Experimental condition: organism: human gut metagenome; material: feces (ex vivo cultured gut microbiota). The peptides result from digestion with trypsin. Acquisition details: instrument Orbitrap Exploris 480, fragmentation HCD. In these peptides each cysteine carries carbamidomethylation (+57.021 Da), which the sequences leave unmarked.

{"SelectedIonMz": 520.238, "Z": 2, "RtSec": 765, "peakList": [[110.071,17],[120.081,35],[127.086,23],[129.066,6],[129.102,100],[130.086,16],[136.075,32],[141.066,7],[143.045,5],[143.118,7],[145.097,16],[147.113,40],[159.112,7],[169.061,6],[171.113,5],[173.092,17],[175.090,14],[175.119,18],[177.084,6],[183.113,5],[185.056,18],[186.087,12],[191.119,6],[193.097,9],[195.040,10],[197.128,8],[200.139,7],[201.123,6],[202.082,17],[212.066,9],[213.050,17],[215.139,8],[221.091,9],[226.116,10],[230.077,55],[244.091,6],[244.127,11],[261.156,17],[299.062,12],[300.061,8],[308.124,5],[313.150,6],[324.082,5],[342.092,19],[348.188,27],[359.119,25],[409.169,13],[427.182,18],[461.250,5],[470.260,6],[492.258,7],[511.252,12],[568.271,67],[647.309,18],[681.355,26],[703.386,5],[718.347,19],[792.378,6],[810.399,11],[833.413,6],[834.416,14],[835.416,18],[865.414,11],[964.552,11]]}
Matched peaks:
ion	m/z
y(1) +K	147.113
y(2) +N	261.156
y(3) +S	348.188
y(4) +Y	511.252
y(5) +G	568.271
y(6) +I	681.355
y(7) +E	810.399
b(2) +DN	230.077
b(3) +E	359.119
y(1)-H2O	129.102
y(1)-NH3	130.086
y(2)-NH3	244.127
b(2)-H2O	212.066
b(2)-NH3	213.050
b(3)-NH3	342.092
a(2)	202.082
int IG-CO	143.118
int IG	171.113
int GY-CO	193.097
int GY	221.091
int NE	244.091
int GYS	308.124
Y immonium	136.075
Putative IDs:
* DNEIGYSNK (confident)
Modifications: none
Molecular formula: C43H66N12O18
Calculated mass: 1038.4618 Da
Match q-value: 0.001
Neutral mass: 1038.461 Da
Cleavage: one end was not made by the enzyme
Order not fixed by the main ion series: D1-N2